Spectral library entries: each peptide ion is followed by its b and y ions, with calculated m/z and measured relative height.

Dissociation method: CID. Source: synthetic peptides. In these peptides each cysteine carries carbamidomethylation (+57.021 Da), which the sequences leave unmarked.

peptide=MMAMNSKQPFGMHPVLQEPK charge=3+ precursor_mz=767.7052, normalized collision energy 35
244.166	12	y(2)
263.088	7	b(2)
334.125	14	b(3)
405.740	4	y(7)++
465.166	8	b(4)
474.269	6	y(8)++
501.267	3	y(4)
510.227	1	b(9)++
539.789	3	y(9)++
568.300	10	y(10)++
579.209	4	b(5)
612.272	2	b(11)++
614.351	8	y(5)
641.834	3	y(11)++
666.241	5	b(6)
677.792	8	b(12)++
690.361	55	y(12)++
713.419	8	y(6)
746.322	88	b(13)++
754.390	3	y(13)++
794.336	5	b(7)
810.472	100	y(7)
818.437	15	y(14)++
844.382	5	b(15)++
861.953	16	y(15)++
900.924	4	b(16)++
918.975	26	y(16)++
922.394	20	b(8)
947.531	14	y(8)
964.954	5	b(17)++
984.495	24	y(17)++
1020.014	58	y(18)++
1029.475	71	b(18)++
1078.001	5	b(19)++
1078.571	4	y(9)
1085.534	12	y(19)++
1135.593	8	y(10)
1166.516	4	b(10)
1223.537	3	b(11)
1282.661	1	y(11)
1354.578	13	b(12)
1379.714	12	y(12)
1491.636	5	b(13)
1507.773	1	y(13)

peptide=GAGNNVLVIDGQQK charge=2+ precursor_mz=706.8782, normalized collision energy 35
275.171	2	y(2)
300.130	1	b(4)
403.230	1	y(3)
414.173	2	b(5)
450.761	3	y(8)++
460.251	22	y(4)
513.242	15	b(6)
557.317	2	y(10)++
575.278	48	y(5)
626.326	12	b(7)
642.849	6	y(12)++
678.367	1	y(13)++
688.362	73	y(6)
725.394	13	b(8)
787.431	59	y(7)
838.478	17	b(9)
900.515	100	y(8)
953.505	13	b(10)
999.583	15	y(9)
1010.527	1	b(11)
1113.626	7	y(10)
1138.585	3	b(12)
1266.644	4	b(13)

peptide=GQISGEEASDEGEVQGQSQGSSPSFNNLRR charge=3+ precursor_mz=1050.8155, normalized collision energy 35
386.203	1	b(4)
410.233	2	y(6)++
502.275	20	y(8)++
545.791	13	y(9)++
558.347	2	y(4)
572.267	4	b(6)
589.307	3	y(10)++
617.818	19	y(11)++
681.847	6	y(12)++
701.310	4	b(7)
725.363	26	y(13)++
772.347	8	b(8)
789.393	4	y(14)++
817.903	43	y(15)++
819.458	12	y(6)
859.379	3	b(9)
881.933	30	y(16)++
931.467	29	y(17)++
974.406	5	b(10)
995.988	4	y(18)++
1024.499	30	y(19)++
1089.020	26	y(20)++
1090.575	11	y(9)
1103.449	4	b(11)
1146.534	24	y(21)++
1160.470	2	b(12)
1190.050	55	y(22)++
1225.568	52	y(23)++
1290.089	50	y(24)++
1354.611	14	y(25)++
1383.121	52	y(26)++
1388.581	6	b(14)
1426.638	100	y(27)++
1483.180	31	y(28)++
1488.664	2	b(29)++
1516.640	8	b(15)
1701.720	3	b(17)
1916.810	2	b(19)

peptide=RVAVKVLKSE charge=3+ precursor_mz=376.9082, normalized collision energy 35
128.592	43	b(2)++
148.060	6	y(1)
213.645	4	b(4)++
235.092	9	y(2)
256.177	2	b(2)
277.692	3	b(5)++
288.174	44	y(5)++
327.214	79	b(3)
352.221	16	y(6)++
363.187	26	y(3)
383.769	5	b(7)++
426.282	100	b(4)
437.274	2	y(8)++
447.816	49	b(8)++
476.271	78	y(4)
486.808	3	y(9)++
491.332	13	b(9)++
554.377	56	b(5)
575.340	59	y(5)
653.446	3	b(6)
703.435	5	y(6)
766.530	6	b(7)

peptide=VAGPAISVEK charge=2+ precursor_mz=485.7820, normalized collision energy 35
147.113	3	y(1)
171.113	7	b(2)
228.134	4	b(3)
276.155	2	y(2)
372.219	13	y(7)++
400.729	100	y(8)++
436.248	6	y(9)++
462.256	2	y(4)
646.377	2	y(6)
695.409	4	b(8)
743.430	9	y(7)
800.451	24	y(8)
824.451	14	b(9)

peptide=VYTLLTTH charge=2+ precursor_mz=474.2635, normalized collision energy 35
156.077	3	y(1)
236.132	4	y(4)++
257.124	6	y(2)
263.139	38	b(2)
343.198	9	y(6)++
358.172	18	y(3)
364.187	14	b(3)
424.729	2	y(7)++
584.340	17	y(5)
590.355	11	b(5)
685.388	100	y(6)
691.403	2	b(6)
848.451	4	y(7)

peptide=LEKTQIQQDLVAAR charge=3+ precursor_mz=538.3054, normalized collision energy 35
175.119	4	y(1)
243.134	27	b(2)
246.156	7	y(2)
300.671	1	b(5)++
317.193	50	y(3)
357.213	7	b(6)++
371.229	6	b(3)
386.719	13	y(7)++
416.262	78	y(4)
421.243	21	b(7)++
450.749	22	y(8)++
472.277	7	b(4)
485.272	20	b(8)++
507.291	15	y(9)++
529.346	49	y(5)
542.785	4	b(9)++
571.320	3	y(10)++
599.327	35	b(10)++
600.335	26	b(5)
621.844	15	y(11)++
644.373	50	y(6)
648.862	17	b(11)++
684.380	6	b(12)++
685.891	100	y(12)++
713.419	35	b(6)
719.899	2	b(13)++
750.412	19	y(13)++
772.431	62	y(7)
841.478	16	b(7)
900.490	9	y(8)
969.536	1	b(8)
1013.574	1	y(9)
1084.563	2	b(9)

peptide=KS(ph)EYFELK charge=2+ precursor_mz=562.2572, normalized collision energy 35
260.197	100	y(2)
296.101	4	b(2)
368.141	1	b(5)++
389.239	8	y(3)
425.143	2	b(3)
489.204	2	b(7)++
536.308	12	y(4)
699.371	30	y(5)
735.275	2	b(5)
828.414	49	y(6)
864.318	42	b(6)
977.402	11	b(7)
995.412	19	y(7)